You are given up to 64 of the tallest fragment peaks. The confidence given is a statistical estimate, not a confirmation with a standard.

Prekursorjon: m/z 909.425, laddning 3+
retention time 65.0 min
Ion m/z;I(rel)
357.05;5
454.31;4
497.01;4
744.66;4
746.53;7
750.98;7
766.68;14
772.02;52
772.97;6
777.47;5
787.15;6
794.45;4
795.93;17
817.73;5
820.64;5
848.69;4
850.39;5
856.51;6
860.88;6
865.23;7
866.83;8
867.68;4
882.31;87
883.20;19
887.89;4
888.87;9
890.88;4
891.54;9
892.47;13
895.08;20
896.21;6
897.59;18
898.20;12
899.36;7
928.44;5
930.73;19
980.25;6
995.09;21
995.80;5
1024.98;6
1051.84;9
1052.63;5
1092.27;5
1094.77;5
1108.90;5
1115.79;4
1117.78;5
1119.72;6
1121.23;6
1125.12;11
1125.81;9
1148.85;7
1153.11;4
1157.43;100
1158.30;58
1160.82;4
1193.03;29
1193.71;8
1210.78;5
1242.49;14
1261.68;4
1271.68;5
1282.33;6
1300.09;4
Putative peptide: QDVAPNLEAGNM[Oxidation]LM[Oxidation]FAHGFNINYK
Chance of being right: 99%
Elemental formula: C120H180N32O37S2
Calculated mass: 2725.2629 Da
Cleavages seen: 8 of 23
Source protein: Ketol-acid reductoisomerase (NADP(+)) (ilvC, A0A1M5ZF83)
Residues: 94-117
Organism: Butyrivibrio fibrisolvens
Residues the ladder does not order: Q1-D2, P5-N6, G10-M14, F15-K24
Ion assignments:
  772.02 y20+++
  850.39 b8-NH3
  895.08 y15++
  930.73 y16++
  995.09 y17++
  1051.84 y18++
  1157.43 y20++
  1193.03 y21++
  1193.71 y10-NH3
  1210.78 y10
  1242.49 y22++

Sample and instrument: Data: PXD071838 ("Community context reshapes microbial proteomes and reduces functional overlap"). The digesting enzyme was trypsin. Fragmentation type: CID. Fragment tolerance: 0.5 m/z.